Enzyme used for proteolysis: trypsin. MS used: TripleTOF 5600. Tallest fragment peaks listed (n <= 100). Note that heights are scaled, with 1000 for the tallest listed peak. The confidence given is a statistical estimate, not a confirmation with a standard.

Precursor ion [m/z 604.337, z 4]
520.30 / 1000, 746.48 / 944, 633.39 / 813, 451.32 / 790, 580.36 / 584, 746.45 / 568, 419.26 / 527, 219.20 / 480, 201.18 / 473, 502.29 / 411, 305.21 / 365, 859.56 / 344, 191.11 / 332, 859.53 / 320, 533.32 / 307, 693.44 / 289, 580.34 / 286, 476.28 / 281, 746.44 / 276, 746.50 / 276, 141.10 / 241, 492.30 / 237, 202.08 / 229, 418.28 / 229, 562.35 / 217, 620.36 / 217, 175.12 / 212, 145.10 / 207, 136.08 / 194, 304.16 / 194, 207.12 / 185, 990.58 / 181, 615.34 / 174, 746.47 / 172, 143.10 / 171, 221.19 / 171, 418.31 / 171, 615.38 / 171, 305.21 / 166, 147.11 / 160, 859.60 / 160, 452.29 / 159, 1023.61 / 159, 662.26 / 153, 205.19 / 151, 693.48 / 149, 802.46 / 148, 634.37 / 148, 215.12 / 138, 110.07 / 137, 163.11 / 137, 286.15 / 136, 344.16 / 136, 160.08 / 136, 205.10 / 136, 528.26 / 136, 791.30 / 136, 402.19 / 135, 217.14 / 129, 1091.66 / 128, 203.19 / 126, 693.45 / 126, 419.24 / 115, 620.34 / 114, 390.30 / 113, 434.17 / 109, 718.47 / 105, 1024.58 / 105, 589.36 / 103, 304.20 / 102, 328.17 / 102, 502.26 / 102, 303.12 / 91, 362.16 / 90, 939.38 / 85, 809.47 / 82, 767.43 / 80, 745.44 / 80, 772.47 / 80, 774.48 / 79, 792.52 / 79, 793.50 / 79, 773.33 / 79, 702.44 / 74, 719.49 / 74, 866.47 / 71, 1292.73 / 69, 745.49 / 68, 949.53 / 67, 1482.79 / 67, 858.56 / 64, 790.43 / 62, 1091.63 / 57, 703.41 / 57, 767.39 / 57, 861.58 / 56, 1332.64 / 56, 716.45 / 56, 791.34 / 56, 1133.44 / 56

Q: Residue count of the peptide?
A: Its length is 17 residues.

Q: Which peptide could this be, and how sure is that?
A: [iTRAQ8plex]-NTLLIMTSNVGSSVIEK[iTRAQ8plex]
Assignment confidence: 99%
Other possibilities: n/a

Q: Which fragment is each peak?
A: 520.30 [b2]; 633.39 [b3]; 451.32 [y1]; 580.36 [y2]; 419.26 [b1]; 502.29 [b2-H2O]; 305.21 [tag ion]; 859.56 [b5]; 693.44 [y3]; 492.30 [a2]; 562.35 [y2-H2O]; 990.58 [b6]; 746.47 [b4]; 615.38 [b3-H2O]; 1023.61 [y7]; 402.19 [internal-TSNV]; 434.17 [internal-MTSN]; 774.48 [y4-H2O]; 792.52 [y4]; 1292.73 [b9]; 949.53 [y6-NH3]; 1091.63 [b7]

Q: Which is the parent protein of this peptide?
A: Clp R domain-containing protein (Ahy_A08g041178, A0A445C1V2), residues 784 to 800; the same sequence is also encoded elsewhere (other genes: 2).